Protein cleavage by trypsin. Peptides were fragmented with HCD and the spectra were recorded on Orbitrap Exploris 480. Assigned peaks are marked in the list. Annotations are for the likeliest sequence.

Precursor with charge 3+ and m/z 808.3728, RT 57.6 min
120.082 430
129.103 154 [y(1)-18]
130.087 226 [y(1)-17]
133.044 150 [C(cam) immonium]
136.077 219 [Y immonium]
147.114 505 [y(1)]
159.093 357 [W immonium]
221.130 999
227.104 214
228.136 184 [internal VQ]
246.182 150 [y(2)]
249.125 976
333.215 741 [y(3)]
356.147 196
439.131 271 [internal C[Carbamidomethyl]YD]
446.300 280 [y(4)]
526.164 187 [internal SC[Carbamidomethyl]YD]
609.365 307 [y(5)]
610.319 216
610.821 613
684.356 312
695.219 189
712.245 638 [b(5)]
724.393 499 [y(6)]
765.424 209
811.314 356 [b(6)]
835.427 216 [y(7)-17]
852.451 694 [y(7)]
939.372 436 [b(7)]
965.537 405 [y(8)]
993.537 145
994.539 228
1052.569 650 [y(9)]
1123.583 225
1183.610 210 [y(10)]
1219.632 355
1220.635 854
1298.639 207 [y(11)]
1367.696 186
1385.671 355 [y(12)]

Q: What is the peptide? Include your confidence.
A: WSC[Carbamidomethyl]YDVQVSDMSLQDYISVK
ID confidence: 90%